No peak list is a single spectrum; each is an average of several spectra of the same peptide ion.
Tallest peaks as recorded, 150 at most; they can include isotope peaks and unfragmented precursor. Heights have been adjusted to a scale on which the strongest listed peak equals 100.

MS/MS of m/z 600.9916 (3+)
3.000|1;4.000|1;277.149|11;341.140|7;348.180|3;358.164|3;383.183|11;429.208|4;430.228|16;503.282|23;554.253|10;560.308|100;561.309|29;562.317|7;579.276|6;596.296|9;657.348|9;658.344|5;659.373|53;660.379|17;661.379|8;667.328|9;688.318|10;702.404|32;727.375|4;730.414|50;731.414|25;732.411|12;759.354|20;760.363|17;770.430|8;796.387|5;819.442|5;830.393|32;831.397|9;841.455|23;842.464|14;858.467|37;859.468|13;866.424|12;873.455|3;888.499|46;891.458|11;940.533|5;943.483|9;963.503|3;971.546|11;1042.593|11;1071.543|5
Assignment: IYAPDQAALQAVGGTGIR, secure
Calculated monoisotopic mass: 1799.9530 Da; Share of listed intensity explained: 74%
Labelled peaks:
277.149  b2
341.140  internal PDQ
348.180  b3
503.282  y5
560.308  y6
561.309  y6 13C
562.317  y6 13C2
596.296  internal PDQAAL
659.373  y7
660.379  y7 13C
661.379  y7 13C2
688.318  b6
727.375  y15 2+
730.414  y8
731.414  y8 13C
732.411  y8 13C2
759.354  b7
760.363  b7 13C
830.393  b8
831.397  b8 13C
841.455  y9-NH3
842.464  y9-NH3 13C
858.467  y9
859.468  y9 13C
943.483  b9
971.546  y10
1042.593  y11
1071.543  b10

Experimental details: The origin of the sample is Zea mays. The experiment used CID for fragmentation.